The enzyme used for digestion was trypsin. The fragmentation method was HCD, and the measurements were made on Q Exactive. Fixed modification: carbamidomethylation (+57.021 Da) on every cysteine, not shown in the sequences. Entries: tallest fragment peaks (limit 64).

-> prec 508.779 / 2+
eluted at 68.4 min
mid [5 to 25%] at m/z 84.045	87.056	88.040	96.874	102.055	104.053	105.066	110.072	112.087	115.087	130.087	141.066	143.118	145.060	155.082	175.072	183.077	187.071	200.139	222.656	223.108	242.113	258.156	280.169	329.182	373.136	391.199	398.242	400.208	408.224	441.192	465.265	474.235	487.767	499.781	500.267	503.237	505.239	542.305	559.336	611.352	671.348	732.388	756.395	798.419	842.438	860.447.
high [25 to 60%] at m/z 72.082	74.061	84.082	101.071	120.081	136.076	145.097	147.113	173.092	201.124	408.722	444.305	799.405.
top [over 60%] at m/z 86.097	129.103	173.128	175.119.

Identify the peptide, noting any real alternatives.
{"SLQEDLRR": "99%"}

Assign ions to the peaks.
immonium E-H2O = 84.045, immonium L/I = 86.097, immonium D = 88.040, immonium Q = 101.071, immonium E = 102.055, immonium R-NH3 = 112.087, a2+ = 173.128, y1+ = 175.119, b2+ = 201.124, y4++ = 280.169, b3+ = 329.182, int QED = 373.136, y6-NH3++ = 400.208, y6++ = 408.722, y3+ = 444.305, y7++ = 465.265, p-NH3++ = 500.267, y4-NH3+ = 542.305, y4+ = 559.336, y5-NH3+ = 671.348, y6-H2O+ = 798.419, y6-NH3+ = 799.405, b7+ = 842.438

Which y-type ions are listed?
y1, y3, y4, y6 and y7.

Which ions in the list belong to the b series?
b2, b3 and b7.

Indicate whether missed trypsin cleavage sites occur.
1, after R7.